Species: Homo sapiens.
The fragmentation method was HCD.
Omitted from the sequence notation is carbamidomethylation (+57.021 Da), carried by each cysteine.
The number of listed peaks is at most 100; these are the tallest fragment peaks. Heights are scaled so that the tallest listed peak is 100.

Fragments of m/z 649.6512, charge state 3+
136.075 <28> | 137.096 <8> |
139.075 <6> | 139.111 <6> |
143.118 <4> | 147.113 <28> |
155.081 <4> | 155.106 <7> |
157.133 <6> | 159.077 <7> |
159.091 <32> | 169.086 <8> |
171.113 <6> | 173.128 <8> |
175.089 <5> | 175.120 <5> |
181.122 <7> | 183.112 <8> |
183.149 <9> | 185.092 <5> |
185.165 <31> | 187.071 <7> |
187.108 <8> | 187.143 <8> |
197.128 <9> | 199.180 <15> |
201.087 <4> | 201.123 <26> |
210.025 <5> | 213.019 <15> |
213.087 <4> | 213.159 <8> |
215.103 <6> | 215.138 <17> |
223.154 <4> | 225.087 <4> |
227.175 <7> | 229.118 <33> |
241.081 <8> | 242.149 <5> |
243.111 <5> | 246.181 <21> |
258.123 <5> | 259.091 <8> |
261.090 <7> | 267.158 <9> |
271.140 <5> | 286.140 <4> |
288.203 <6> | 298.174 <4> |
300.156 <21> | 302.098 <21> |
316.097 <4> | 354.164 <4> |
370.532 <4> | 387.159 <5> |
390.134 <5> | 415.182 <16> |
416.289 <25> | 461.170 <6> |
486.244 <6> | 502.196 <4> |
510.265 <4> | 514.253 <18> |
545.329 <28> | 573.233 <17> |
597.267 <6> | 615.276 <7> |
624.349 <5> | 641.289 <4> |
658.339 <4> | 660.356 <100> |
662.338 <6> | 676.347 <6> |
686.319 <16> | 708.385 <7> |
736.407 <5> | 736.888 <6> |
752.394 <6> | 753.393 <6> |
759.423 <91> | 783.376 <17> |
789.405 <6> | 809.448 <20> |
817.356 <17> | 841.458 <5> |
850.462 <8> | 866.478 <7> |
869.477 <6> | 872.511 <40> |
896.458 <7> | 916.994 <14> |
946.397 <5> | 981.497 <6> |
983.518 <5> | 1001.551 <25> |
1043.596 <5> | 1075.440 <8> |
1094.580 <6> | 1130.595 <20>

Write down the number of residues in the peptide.
Peptide length = 17 residues.

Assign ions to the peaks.
147.11 is y1 +K, 246.18 is y2 +V, 416.29 is y4 +GL, 545.33 is y5 +E, 660.36 is y6 +D, 759.42 is y7 +V, 872.51 is y8 +L, 1001.55 is y9 +E, 1130.60 is y10 +E, 229.12 is b2 +LD, 300.16 is b3 +A, 615.28 is b5 +WE, 686.32 is b6 +A, 817.36 is b7 +M, 946.40 is b8 +E, 1075.44 is b9 +E, 597.27 is b5-H2O, 201.12 is a2, 143.12 is internal-GL-CO, 159.08 is internal-DA-CO, 171.11 is internal-GL, 185.17 is internal-LV-CO, 187.07 is internal-DA, 187.11 is internal-VD-CO, 201.09 is internal-EA, 213.16 is internal-LV, 215.10 is internal-VD, 241.08 is internal-EE-H2O, 258.12 is internal-AW, 259.09 is internal-EE, 261.09 is internal-ME, 302.10 is internal-DEG, 390.13 is internal-MEE, 415.18 is internal-DEGL, 461.17 is internal-EAME, 502.20 is internal-DAWE, 159.09 is immonium W

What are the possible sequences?
- LDAWEAMEELVDEGLVK [very high, 99%]

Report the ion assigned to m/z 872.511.
m/z: 872.511 | Ion: y8 | Description: the last 8 residues (LVDEGLVK), charge 1+

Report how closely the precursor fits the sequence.
Computed m/z 649.6520, giving -1.3 ppm error.

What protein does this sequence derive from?
Aldo-keto reductase family 1 member B10 (AKR1B10, O60218), residues 139 to 155 (not unique: other genes encoding it, 1).